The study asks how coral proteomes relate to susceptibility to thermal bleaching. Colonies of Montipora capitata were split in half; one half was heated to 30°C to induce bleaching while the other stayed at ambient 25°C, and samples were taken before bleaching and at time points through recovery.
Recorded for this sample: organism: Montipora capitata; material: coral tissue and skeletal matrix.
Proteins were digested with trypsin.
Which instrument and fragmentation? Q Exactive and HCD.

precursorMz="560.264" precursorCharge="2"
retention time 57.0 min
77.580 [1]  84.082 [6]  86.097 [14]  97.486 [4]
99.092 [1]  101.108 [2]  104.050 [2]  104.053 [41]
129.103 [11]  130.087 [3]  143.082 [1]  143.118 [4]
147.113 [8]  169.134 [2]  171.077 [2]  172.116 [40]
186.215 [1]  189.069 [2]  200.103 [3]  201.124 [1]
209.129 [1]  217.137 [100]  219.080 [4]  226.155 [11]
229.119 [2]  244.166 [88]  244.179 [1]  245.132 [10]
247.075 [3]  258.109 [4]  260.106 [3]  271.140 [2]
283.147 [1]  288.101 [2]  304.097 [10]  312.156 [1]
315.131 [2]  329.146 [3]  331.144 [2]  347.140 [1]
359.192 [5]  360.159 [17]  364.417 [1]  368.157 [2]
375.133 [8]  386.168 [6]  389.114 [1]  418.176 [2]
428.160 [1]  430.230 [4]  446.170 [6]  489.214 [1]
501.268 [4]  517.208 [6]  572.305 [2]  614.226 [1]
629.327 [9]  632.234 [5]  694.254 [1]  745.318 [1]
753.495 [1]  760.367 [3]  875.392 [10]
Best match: MIDMGAAADPK (prob. 99%)
Mods: none | Molecular formula: C46H78N12O16S2 | Theoretical neutral mass: 1118.5100 Da | Intensity explained: 79% | Bonds covered: 9 of 10 | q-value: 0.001 | Precursor neutral mass: 1118.513 Da | Stretches of unproven order: M1-I2
Peak identities: 147.113 is y1, 244.166 is y2, 359.192 is y3, 430.230 is y4, 501.268 is y5, 572.305 is y6, 629.327 is y7, 760.367 is y8, 875.392 is y9, 245.132 is b2, 360.159 is b3, 129.103 is y1-H2O, 130.087 is y1-NH3, 226.155 is y2-H2O, 217.137 is a2, 143.082 is int AA, 189.069 is int MG, 200.103 is int GAA, 201.124 is int ID-CO, 219.080 is int DM-CO, 229.119 is int ID, 247.075 is int DM, 258.109 is int AAD, 260.106 is int MGA, 271.140 is int GAAA, 304.097 is int DMG, 329.146 is int AAAD, 331.144 is int MGAA, 375.133 is int DMGA, 84.082 is imm K-NH3, 86.097 is imm L/I, 101.108 is imm K, 104.053 is imm M